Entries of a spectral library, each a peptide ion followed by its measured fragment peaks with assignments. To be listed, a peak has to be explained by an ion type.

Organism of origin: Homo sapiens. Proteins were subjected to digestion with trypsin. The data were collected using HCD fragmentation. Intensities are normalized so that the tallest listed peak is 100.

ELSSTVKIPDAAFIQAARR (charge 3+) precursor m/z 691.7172
[120.08, 7] imm(F)
[175.12, 16] y1
[183.15, 6] IP-28 internal
[211.14, 5] IP internal
[215.14, 49] a2
[225.12, 7] b2-18
[228.17, 5] VK internal
[243.13, 14] b2
[258.11, 7] DAA internal
[312.15, 16] b3-18
[330.16, 6] b3
[500.23, 8] b5-18
[502.29, 48] y9^2+
[582.00, 14] y16^3+
[584.32, 6] y5-17
[599.30, 5] b6-18
[601.35, 5] y5
[608.33, 84] y11^2+
[611.01, 51] y17^3+
[648.70, 13] y18^3+
[664.87, 66] y12^2+
[685.71, 89] precursor-18^3+
[728.92, 100] y13^2+
[778.45, 49] y14^2+
[828.98, 29] y15^2+
[840.48, 7] b8-18
[858.49, 7] b8
[872.49, 29] y16^2+
[907.50, 5] y17-17^2+
[916.01, 67] y17^2+
[1003.58, 9] y9
[1198.63, 9] y11-17
[1215.66, 10] y11
Confidence in the match: 0.99

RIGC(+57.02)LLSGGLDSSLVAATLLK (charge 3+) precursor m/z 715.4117
[199.18, 7] LL-28 internal
[201.12, 13] LS internal
[227.18, 7] LL internal
[229.12, 9] LD internal
[260.20, 13] y2
[286.14, 6] GLD internal
[315.17, 7] LSGG internal
[343.16, 15] GGLD internal
[357.21, 8] b6^2+
[373.28, 11] y3
[457.75, 18] b9^2+
[474.33, 26] y4
[487.24, 14] b4
[514.29, 7] b10^2+
[545.37, 33] y5
[562.80, 4] b11-18^2+
[571.80, 20] b11^2+
[600.33, 48] b5
[606.32, 13] b12-18^2+
[606.81, 6] b12-17^2+
[615.33, 12] b12^2+
[616.40, 88] y6
[649.83, 22] b13-18^2+
[685.42, 19] a6
[706.37, 14] b14-18^2+
[713.41, 68] b6
[800.45, 43] b7
[828.55, 48] y8
[857.46, 24] b8
[914.49, 100] b9
[915.59, 23] y9
[999.58, 12] a10
[1002.62, 39] y10
[1027.57, 33] b10
[1099.63, 8] y11-18
[1117.64, 62] y11
[1142.60, 27] b11
[1298.65, 32] b13-18
[1316.66, 20] b13
[1429.76, 7] b14
[1431.80, 11] y15
Confidence in the match: 0.99

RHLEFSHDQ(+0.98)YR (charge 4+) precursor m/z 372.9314
[225.10, 12] SH internal
[253.09, 16] HD internal
[266.17, 18] a2
[268.65, 20] b4^2+
[277.14, 17] b2-17
[294.17, 100] b2
[303.15, 9] b7^3+
[338.18, 67] y2
[341.50, 15] b8^3+
[342.18, 9] b5^2+
[360.16, 51] y5^2+
[368.43, 9] precursor-18^4+
[376.70, 9] b6-18^2+
[403.68, 26] y6^2+
[407.25, 21] b3
[449.21, 15] y3-18
[467.23, 35] y3
[477.21, 29] y7^2+
[532.72, 34] y8-18^2+
[536.29, 25] b4
[541.73, 14] y8^2+
[582.25, 87] y4
[683.36, 9] b5
[719.31, 23] y5
[770.39, 9] b6
[806.34, 23] y6
[953.41, 11] y7
Confidence in the match: 0.99